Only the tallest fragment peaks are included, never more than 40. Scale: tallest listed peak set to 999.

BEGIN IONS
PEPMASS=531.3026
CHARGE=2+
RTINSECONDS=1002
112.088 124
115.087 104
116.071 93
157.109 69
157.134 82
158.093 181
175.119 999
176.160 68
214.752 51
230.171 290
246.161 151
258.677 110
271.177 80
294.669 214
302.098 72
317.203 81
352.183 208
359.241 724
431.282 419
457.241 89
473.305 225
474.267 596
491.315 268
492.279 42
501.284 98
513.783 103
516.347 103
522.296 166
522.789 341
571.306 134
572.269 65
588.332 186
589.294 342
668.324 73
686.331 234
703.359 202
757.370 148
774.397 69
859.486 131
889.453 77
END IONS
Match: (tmt)-SRN(deam)DAIR
Confidence: low
Other contenders: (tmt)-SRN(deam)DALR (low)
These differ only by I and L, which have the same mass.
Peaks accounted for for the leading candidate:
y1	175.119
y3	359.241
y4	474.267
y5	589.294
b1	317.203
b2	473.305
b3	588.332
b4	703.359
b4^2+	352.183
b5	774.397
y1-H2O	157.109
y1-NH3	158.093
y2-NH3	271.177
y4-NH3	457.241
y5-NH3	572.269
b3-NH3	571.306
b4-NH3	686.331
b5-NH3	757.370
prec-H2O^2+	522.296
prec-NH3^2+	522.789
internal N(deam)DA	302.098
imm. R-NH3	112.088
whole tag	230.171

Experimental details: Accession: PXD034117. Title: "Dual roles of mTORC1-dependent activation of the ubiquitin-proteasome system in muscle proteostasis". Sampled organism(s): Mus musculus. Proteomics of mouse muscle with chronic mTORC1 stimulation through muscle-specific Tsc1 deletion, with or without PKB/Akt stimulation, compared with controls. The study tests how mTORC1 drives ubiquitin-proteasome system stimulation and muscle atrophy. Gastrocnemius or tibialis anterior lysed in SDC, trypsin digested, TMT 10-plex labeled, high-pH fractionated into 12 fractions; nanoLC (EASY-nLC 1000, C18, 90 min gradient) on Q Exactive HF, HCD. Experimental condition: material: skeletal muscle. The digestion used trypsin. MS/MS acquired on Q Exactive HF.